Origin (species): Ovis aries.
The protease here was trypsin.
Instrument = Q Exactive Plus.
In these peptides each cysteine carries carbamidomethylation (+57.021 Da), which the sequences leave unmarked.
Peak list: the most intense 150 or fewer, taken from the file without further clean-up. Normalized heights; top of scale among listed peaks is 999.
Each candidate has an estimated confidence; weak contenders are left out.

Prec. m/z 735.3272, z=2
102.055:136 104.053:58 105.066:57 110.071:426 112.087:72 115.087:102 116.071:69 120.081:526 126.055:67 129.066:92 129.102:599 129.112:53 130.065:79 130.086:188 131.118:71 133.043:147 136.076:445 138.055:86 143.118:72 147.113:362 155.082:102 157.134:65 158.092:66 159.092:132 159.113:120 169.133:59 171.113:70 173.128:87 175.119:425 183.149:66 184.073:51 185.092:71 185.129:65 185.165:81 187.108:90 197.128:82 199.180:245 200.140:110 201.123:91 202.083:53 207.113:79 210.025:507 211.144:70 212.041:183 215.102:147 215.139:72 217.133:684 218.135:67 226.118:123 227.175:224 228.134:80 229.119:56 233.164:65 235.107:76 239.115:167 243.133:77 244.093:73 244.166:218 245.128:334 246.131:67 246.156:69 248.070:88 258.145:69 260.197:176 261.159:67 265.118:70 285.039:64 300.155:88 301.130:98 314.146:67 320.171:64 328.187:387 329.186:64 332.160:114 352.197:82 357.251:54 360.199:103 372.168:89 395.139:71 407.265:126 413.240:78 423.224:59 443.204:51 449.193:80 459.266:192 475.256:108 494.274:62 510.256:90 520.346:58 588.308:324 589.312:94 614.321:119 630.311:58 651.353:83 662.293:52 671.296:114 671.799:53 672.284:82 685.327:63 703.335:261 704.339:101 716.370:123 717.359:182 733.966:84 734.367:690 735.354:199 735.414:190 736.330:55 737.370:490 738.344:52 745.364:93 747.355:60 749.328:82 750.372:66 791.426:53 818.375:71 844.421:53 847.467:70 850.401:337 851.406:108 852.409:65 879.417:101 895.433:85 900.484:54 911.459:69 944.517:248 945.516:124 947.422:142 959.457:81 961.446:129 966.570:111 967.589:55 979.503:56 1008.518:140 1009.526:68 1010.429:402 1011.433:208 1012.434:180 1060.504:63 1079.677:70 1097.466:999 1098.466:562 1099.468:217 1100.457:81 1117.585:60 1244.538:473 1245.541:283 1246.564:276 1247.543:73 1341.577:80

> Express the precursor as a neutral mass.
Multiplying (m/z − 1.00728) by 2 gives a neutral mass of 1468.640 Da.

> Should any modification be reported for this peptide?
No modification to report.

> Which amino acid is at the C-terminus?
Residue: arginine (R).

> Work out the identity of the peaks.
ion	m/z
y1 +R	175.119
y2 +A	246.156
y3 +N	360.199
y4 +V	459.266
y5 +E	588.308
y6 +D	703.335
y7 +F	850.401
y8 +C	1010.429
y9 +S	1097.466
y10 +F	1244.538
y11 +P	1341.577
y11++	671.296
b2 +GA	129.066
b3 +P	226.118
y1-NH3	158.092
y6-H2O	685.327
y11-H2O++	662.293
internal PFS	332.160
internal FSC	395.139
E immonium	102.055
R-NH3 immonium	112.087
F immonium	120.081
R immonium	129.112
C(cam) immonium	133.043
y5 isotope	589.312
y11++ isotope	671.799
y6 isotope	704.339
y7 isotope	851.406
y7 2nd isotope	852.409
y8 isotope	1011.433
y8 2nd isotope	1012.434
y9 isotope	1098.466
y9 2nd isotope	1099.468
y10 isotope	1245.541

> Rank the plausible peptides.
#1 GAPFSCFDEVNAR (prob. 0.99)

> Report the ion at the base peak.
Ion y9 is the peak at m/z 1097.466: the last 9 residues (SCFDEVNAR), charge 1+.